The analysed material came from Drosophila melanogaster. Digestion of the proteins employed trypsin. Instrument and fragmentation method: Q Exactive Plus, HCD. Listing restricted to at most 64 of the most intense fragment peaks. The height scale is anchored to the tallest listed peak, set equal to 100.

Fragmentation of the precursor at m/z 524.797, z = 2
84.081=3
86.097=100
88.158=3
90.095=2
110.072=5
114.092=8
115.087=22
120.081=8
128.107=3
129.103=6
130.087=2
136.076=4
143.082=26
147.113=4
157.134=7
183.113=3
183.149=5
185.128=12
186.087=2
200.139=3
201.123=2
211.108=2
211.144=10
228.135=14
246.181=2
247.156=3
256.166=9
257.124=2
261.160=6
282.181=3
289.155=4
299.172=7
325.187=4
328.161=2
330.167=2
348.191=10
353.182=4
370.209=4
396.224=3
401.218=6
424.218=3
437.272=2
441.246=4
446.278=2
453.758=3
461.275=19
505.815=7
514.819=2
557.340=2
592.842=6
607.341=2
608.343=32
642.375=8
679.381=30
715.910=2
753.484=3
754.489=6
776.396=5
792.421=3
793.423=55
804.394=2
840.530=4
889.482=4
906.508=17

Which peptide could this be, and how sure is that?
AALNAFLYR(+10)
How sure: 0.99
Close rivals: n/a

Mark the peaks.
mz,ion
86.097,Imm-L/I
115.087,a2
120.081,Imm-F
136.076,Imm-Y
143.082,b2
185.128,y1
186.087,internal NA
200.139,internal LN-CO
228.135,internal LN
256.166,b3
261.160,internal FL
299.172,internal ALN
348.191,y2
353.182,b4-NH3
370.209,b4
424.218,b5-NH3
441.246,b5
453.758,y7 2+
461.275,y3
608.343,y4
679.381,y5
776.396,y6-NH3
793.423,y6
889.482,y7-NH3
906.508,y7

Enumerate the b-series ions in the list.
b2, b3, b4 and b5.

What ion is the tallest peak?
For m/z 86.097, the assignment is Imm-L/I: the immonium ion of leucine or isoleucine.

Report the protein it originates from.
ATPase family AAA domain-containing protein 3A homolog (bor, Q9VEX6), residues 437 to 445.

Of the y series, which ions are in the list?
y1, y2, y3, y4, y5, y6 and y7.